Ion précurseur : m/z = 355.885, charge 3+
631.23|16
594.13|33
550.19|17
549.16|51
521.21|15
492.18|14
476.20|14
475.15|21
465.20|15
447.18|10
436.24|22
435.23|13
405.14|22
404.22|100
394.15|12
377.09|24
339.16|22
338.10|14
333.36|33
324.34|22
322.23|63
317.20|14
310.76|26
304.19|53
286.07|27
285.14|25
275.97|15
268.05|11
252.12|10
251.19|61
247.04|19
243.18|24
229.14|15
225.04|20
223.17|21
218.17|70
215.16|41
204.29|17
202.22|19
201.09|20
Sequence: HLAIGGISVAK [near certain]
Modified residues: none
Calculated mass: 1064.6342 Da
Intensity explained: 41%
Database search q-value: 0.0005
Observed mass: 1064.633 Da
Stretches of unproven order: H1-L2, G5-I7, A10-K11
Peak labels: 201.09 y2-NH3, 218.17 y2, 223.17 a2, 251.19 b2, 304.19 b3-H2O, 317.20 y3, 322.23 b3, 404.22 y4, 405.14 y4 iso1, 435.23 b4

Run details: Material from Bacillus subtilis subsp. subtilis NCIB 3610 = ATCC 6051 = DSM 10 was analysed. Digestion was done with trypsin. Fragmentation = HCD. Low-resolution MS/MS; allow 0.5 m/z on fragment masses.